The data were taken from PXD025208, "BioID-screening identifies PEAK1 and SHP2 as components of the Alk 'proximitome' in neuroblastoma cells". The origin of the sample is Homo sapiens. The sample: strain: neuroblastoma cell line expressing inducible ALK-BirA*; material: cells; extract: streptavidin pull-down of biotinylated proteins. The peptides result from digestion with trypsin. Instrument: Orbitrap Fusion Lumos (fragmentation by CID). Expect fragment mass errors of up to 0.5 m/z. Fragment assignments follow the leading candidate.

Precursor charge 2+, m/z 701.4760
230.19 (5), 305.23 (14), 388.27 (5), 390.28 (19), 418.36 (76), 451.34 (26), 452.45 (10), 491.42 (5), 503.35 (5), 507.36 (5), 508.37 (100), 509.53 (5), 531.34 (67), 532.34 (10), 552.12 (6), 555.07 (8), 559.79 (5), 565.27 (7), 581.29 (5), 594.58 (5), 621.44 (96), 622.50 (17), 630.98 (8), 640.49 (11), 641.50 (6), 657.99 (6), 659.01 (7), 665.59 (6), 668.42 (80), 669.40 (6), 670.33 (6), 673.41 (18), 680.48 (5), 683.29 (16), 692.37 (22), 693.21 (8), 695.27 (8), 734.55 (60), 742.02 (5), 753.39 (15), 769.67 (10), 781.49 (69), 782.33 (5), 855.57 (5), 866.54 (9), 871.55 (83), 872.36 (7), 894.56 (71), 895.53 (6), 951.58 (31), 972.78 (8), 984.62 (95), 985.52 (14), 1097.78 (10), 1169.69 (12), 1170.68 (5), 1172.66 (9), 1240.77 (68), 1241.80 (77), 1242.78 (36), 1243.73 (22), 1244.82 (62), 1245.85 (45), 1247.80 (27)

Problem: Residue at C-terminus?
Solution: It is lysine (K).

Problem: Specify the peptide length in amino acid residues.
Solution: 7 residues.

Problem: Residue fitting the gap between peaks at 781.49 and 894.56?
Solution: The gap amounts to 113.07; the matching residue is leucine or isoleucine (L/I) at residue mass 113.08.

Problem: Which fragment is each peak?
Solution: y1 = 451.34, y2 = 508.37, y3 = 621.44, y4 = 734.55, y5 = 871.55, y6 = 984.62, b1 = 418.36, b2 = 531.34, b3 = 668.42, b4 = 781.49, b5 = 894.56, b6 = 951.58, y2-NH3 = 491.42, a1 = 390.28, a2 = 503.35, a3 = 640.49, precursor-H2O^2 = 692.37, y1 iso1 = 452.45, y2 iso1 = 509.53, b2 iso1 = 532.34, y3 iso1 = 622.50, b3 iso1 = 669.40, b4 iso1 = 782.33, y5 iso1 = 872.36, b5 iso1 = 895.53, y6 iso1 = 985.52

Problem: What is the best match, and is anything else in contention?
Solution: [+304.2071]-ILHLLGK[+304.2071], probability 99%

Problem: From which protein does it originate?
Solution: GPI alpha-1,2-mannosyltransferase 3 (PIGB, Q92521), residues 127 to 133 (shared; other genes: 2).

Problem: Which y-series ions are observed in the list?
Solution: y1, y2, y3, y4, y5 and y6.